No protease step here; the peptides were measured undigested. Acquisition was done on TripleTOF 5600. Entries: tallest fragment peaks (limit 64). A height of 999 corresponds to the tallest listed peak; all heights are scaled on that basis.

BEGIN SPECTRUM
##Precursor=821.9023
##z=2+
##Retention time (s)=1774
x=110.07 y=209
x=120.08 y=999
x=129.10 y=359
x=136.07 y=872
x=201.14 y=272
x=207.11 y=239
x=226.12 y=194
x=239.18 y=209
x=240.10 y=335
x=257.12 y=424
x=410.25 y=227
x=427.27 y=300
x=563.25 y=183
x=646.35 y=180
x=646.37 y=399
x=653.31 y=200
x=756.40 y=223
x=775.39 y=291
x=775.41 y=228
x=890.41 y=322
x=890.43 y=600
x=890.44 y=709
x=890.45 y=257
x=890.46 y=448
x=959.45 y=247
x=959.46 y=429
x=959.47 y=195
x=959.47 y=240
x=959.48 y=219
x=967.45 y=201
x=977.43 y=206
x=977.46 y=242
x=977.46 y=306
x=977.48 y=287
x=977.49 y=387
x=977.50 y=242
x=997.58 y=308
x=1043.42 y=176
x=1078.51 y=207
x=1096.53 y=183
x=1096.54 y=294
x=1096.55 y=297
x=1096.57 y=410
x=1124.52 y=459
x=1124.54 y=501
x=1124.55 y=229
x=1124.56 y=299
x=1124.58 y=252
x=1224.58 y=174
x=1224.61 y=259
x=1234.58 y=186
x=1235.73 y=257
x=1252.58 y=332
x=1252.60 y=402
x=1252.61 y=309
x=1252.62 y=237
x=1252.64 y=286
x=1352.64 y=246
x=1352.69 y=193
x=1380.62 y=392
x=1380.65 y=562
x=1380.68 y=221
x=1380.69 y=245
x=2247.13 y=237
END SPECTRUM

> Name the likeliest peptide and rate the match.
RQTLFEDSFQQIM
Probability correct: 99%

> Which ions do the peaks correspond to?
120.08 immonium F | 890.44 b7 | 1380.65 b11 | 1124.54 b9 | 959.46 b8-H2O | 1252.60 b10 | 646.37 b5 | 977.46 b8 | 1096.55 a9 | 1224.61 a10 | 775.41 b6 | 1234.58 b10-H2O

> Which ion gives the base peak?
Peak at m/z 120.08, assigned immonium F: the immonium ion of phenylalanine.